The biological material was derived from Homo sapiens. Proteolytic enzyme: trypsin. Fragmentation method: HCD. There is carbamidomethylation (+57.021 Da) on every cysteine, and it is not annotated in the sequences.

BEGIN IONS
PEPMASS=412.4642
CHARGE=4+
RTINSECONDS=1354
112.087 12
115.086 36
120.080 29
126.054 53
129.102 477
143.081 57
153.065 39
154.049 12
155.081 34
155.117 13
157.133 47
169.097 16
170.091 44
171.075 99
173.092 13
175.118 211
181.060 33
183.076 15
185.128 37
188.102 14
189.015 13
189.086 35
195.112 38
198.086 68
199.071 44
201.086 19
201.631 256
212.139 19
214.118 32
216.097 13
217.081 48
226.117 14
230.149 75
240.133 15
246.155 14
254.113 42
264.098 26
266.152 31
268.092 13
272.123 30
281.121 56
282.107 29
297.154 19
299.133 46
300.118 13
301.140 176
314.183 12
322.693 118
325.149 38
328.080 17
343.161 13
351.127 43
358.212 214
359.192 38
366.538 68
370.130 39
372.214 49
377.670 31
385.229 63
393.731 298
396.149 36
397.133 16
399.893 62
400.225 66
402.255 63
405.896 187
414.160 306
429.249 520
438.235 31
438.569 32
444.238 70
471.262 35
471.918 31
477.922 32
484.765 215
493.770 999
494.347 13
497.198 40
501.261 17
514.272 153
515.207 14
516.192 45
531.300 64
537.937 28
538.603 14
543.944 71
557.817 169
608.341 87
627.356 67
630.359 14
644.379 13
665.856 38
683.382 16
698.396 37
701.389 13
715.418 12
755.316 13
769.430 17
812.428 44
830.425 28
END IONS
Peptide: QSTDTKEAAAIEARR
Estimated confidence: 99%
Molecular formula: C66H115N23O26
Calculated mass: 1645.8384 Da
Precursor mass error: -6.5 ppm
Share of listed intensity explained: 72%
Cleavages seen: 12 of 14
Stretches of unproven order: Q1-S2, A13-R14
Peak identities:
112.087,immonium R-17
115.086,int. AA-28
143.081,int. AA
157.133,int. AI-28
171.075,int. ST-18
173.092,int. EA-28
175.118,y(1)
183.076,int. EA-18
185.128,int. AI
188.102,a(2)
189.086,int. ST
198.086,b(2)-18
199.071,b(2)-17
201.086,int. EA
201.631,y(3)^2
212.139,int. TK-18
214.118,int. AAA
216.097,b(2)
217.081,int. TD
230.149,int. TK
254.113,int. EAA-18
266.152,y(4)^2
272.123,int. EAA
299.133,b(3)-18
300.118,b(3)-17
314.183,y(5)-17^2
322.693,y(5)^2
343.161,int. EAAA
358.212,y(6)^2
359.192,int. TKE
372.214,y(10)^3
385.229,y(3)-17
393.731,y(7)^2
402.255,y(3)
405.896,y(11)^3
414.160,b(4)-18
429.249,y(8)^2
444.238,y(12)^3
477.922,y(13)^3
484.765,y(9)-18^2
493.770,y(9)^2
514.272,y(4)-17
515.207,b(5)-18
516.192,b(5)-17
531.300,y(4)
557.817,y(10)^2
608.341,y(11)^2
627.356,y(5)-17
644.379,y(5)
665.856,y(12)^2
698.396,y(6)-17
715.418,y(6)
769.430,y(7)-17